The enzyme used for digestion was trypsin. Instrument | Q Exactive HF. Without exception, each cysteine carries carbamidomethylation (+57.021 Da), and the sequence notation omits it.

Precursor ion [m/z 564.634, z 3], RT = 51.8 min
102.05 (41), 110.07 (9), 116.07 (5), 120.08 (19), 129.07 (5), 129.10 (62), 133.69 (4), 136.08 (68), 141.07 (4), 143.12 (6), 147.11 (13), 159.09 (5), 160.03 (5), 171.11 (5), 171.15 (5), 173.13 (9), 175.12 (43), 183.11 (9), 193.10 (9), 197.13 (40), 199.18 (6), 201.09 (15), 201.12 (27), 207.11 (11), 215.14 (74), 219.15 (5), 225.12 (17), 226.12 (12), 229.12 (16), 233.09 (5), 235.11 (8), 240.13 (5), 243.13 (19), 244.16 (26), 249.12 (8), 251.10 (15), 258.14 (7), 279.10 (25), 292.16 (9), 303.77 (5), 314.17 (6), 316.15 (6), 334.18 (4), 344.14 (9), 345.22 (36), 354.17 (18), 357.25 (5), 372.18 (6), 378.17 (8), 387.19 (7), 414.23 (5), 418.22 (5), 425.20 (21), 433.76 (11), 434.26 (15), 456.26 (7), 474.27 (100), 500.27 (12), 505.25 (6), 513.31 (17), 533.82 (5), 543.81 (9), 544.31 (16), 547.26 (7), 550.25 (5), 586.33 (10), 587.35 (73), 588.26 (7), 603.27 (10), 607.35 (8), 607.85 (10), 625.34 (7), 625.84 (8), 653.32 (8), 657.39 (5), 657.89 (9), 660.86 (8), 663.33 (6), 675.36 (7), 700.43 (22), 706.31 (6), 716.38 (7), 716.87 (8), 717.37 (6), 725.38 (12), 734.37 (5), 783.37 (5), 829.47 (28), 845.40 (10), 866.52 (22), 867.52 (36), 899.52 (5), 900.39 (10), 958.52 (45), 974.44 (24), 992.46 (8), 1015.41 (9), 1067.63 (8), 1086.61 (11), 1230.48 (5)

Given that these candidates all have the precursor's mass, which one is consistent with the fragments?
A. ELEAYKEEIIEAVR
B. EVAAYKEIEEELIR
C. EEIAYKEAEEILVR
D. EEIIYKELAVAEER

Answer A: ELEAYKEEIIEAVR.

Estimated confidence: secure, 99%
Peak assignments:
  175.12 y1
  345.22 y3
  474.27 y4
  587.35 y5
  700.43 y6
  829.47 y7
  958.52 y8
  1086.61 y9
  543.81 y9²⁺
  625.34 y10²⁺
  660.86 y11²⁺
  725.38 y12²⁺
  243.13 b2
  372.18 b3
  734.37 b6
  992.46 b8
  456.26 y4-H2O
  716.38 y12-H2O²⁺
  225.12 b2-H2O
  354.17 b3-H2O
  425.20 b4-H2O
  588.26 b5-H2O
  845.40 b7-H2O
  974.44 b8-H2O
  102.05 a1
  215.14 a2
  143.12 internal AV-CO
  171.11 internal AV
  201.09 internal EA
  207.11 internal AY-CO
  235.11 internal AY
  240.13 internal KE-H2O
  258.14 internal KE
  292.16 internal YK
  314.17 internal LEA
  387.19 internal KEE
  500.27 internal KEEI
  550.25 internal YKEE
  136.08 imm Y
  625.84 y10²⁺ M+1
  716.87 y12-H2O²⁺ M+1